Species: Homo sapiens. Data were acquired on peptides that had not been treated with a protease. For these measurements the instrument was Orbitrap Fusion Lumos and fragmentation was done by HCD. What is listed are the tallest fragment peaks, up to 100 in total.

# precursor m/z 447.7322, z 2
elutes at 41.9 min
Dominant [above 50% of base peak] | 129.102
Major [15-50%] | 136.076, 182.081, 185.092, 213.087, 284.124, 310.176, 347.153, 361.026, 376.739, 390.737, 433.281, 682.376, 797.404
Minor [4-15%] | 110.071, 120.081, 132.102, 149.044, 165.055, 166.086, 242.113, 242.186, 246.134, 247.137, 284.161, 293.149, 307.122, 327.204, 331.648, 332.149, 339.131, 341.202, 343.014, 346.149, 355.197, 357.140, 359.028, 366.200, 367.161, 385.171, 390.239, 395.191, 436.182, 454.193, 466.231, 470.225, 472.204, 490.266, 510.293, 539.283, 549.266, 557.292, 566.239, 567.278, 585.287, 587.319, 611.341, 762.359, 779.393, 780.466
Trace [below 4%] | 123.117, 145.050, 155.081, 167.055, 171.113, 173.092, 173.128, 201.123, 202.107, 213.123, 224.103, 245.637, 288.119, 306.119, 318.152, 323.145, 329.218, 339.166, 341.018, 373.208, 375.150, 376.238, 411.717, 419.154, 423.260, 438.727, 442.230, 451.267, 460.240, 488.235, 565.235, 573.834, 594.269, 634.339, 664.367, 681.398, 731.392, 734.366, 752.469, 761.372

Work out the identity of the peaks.
  182.081 y1+
  310.176 y2+
  423.260 y3+
  510.293 y4+
  611.341 y5+
  682.376 y6+
  797.404 y7+
  213.087 b2+
  284.124 b3+
  385.171 b4+
  472.204 b5+
  585.287 b6+
  293.149 y2-NH3+
  247.137 y4-NH3++
  664.367 y6-H2O+
  779.393 y7-H2O+
  367.161 b4-H2O+
  454.193 b5-H2O+
  567.278 b6-H2O+
  185.092 a2+
  557.292 a6+
  438.727 prec-H2O++
  288.119 internal-DAT
  329.218 internal-SLK
  373.208 internal-ATSL
  375.150 internal-DATS
  136.076 imm Y

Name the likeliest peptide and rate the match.
  PDATSLKY, probability 99%

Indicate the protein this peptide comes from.
Chromodomain-helicase-DNA-binding protein 1-like (CHD1L, Q86WJ1), residues 712 to 719.

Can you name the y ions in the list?
y1, y2, y3, y4, y5, y6 and y7.